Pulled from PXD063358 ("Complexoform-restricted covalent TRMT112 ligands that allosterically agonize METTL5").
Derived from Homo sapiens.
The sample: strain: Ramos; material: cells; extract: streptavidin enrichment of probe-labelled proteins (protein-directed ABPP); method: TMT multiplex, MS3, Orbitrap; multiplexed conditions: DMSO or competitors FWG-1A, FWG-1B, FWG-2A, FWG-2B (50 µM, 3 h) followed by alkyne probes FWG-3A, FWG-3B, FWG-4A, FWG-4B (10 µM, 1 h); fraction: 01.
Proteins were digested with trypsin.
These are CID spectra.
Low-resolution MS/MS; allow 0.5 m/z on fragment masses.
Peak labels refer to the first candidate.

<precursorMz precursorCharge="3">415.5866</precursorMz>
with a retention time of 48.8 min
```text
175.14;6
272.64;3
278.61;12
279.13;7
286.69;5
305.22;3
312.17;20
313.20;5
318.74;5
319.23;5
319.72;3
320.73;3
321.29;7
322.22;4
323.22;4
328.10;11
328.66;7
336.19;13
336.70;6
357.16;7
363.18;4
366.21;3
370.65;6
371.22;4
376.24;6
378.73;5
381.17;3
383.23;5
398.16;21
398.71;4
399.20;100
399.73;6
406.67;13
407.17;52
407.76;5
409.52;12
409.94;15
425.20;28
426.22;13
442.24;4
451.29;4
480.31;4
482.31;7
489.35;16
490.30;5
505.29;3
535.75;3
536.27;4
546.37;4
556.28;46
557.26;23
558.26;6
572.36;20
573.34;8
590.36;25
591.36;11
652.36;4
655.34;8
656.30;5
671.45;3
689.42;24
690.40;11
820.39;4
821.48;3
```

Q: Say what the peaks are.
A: y1 +R = 175.14; y2 +H = 312.17; y3 +L = 425.20; y4 +M = 556.28; y4++ = 278.61; y5 +V = 655.34; y5++ = 328.10; y6++ +T = 378.73; b1 +[TMTpro]-A = 376.24; b2 +L = 489.35; b3 +T = 590.36; b4 +V = 689.42; b5 +M = 820.39; b7++ +LH = 535.75; y3-H2O = 407.17; b3-H2O = 572.36; b4-H2O = 671.45; b4-H2O++ = 336.19; precursor-H2O+++ = 409.52; b2 isotope = 490.30; y4 isotope = 557.26; b3-H2O isotope = 573.34; b3 isotope = 591.36; b4 isotope = 690.40

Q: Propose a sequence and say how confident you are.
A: {"[TMTpro]-ALTVMLHR": "99%"}

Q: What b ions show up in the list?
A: b1, b2, b3, b4, b5 and b7.

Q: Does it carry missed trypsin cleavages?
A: There are none.

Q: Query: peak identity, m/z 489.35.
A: m/z 489.35 represents b2, namely the first 2 residues (AL), charge 1+.

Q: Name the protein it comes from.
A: ATR-interacting protein (ATRIP, Q8WXE1), residues 689 to 696.